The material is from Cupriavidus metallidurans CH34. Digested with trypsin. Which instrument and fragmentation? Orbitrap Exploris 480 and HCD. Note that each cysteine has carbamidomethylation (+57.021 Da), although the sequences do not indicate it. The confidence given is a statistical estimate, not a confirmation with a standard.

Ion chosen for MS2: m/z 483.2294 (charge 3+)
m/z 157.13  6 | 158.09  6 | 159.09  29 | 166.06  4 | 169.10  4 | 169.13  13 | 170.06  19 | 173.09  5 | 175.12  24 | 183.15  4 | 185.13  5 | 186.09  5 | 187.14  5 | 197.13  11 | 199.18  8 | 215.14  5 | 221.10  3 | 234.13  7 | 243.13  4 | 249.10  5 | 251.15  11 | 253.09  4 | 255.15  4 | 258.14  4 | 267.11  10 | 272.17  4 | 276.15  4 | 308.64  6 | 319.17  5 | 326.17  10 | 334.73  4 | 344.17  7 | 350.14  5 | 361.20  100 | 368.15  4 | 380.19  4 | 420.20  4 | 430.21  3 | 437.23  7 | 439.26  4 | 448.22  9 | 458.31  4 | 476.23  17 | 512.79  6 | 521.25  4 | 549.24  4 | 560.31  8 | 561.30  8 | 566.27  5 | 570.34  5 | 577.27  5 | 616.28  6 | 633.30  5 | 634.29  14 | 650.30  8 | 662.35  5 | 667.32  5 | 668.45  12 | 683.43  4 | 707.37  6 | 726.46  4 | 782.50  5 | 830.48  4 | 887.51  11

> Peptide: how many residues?
11 residues.

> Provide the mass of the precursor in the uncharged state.
1446.666 Da [(m/z − 1.00728) × 3].

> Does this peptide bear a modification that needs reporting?
Yes, it has deamidation on N9.

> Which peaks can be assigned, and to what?
158.09: y1-17
159.09: immonium W
175.12: y1
249.10: int. HE-18
251.15: int. LH
267.11: int. HE
272.17: a2
308.64: y5-18^2+
344.17: y2-17
350.14: int. HET-18
361.20: y2
368.15: int. HET
380.19: int. LHE
437.23: b3
476.23: y3
566.27: b4
577.27: y4
616.28: y5-18
634.29: y5
667.32: b5

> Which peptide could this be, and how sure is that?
{"WLHETFGTN[Deamidated]WR": "99%"}